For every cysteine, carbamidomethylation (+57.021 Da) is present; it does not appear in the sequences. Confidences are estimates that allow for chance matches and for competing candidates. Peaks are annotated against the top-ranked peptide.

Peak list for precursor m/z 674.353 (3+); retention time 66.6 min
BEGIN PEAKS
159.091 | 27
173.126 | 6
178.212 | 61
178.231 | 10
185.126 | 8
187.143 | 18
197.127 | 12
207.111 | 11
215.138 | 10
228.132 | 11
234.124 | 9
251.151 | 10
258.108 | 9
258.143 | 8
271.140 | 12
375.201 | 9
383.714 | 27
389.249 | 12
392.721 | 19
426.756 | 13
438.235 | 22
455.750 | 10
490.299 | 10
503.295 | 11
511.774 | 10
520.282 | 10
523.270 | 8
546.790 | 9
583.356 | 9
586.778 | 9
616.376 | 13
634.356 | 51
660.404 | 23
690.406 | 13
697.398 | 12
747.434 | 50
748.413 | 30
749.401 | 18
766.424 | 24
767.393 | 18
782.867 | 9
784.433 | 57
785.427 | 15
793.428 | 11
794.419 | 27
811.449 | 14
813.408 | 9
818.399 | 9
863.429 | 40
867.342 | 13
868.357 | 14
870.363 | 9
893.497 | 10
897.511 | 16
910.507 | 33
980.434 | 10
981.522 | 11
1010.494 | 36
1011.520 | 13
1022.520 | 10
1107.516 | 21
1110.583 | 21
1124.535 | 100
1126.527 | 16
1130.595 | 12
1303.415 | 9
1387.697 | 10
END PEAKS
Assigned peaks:
m/z 438.24: y3
m/z 634.36: y5
m/z 863.43: y7
m/z 1010.49: y8
m/z 1124.54: y9
m/z 583.36: b4
m/z 697.40: b5
m/z 784.43: b6
m/z 392.72: b6^2+
m/z 897.51: b7
m/z 1387.70: b11
m/z 258.14: y2-NH3
m/z 520.28: y4-NH3
m/z 1107.52: y9-NH3
m/z 766.42: b6-H2O
m/z 383.71: b6-H2O^2+
m/z 197.13: int PV
m/z 228.13: int NI
m/z 375.20: int INF
Sequences that fit:
#1 LK(+114.04)NINSINFDNPVYQK: 0.99
Elemental formula: C90H141N25O28; Calculated mass: 2020.0378 Da; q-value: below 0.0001; Protein match: Low-density lipoprotein receptor (LDLR, P01130); Residues: 815-830; Protein's organism: Homo sapiens; Order not shown by the fragments: L1-I4, D10-N11, P12-V13, Y14-K16

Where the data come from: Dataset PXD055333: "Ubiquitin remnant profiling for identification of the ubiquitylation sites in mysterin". The sample was taken from Homo sapiens. Recorded for this sample: strain: HEK293T; material: cells; extract: K-ε-GG ubiquitin remnant peptide enrichment. Enzymatic digestion was performed using trypsin. Note that the data were acquired on Orbitrap Fusion Lumos with HCD fragmentation.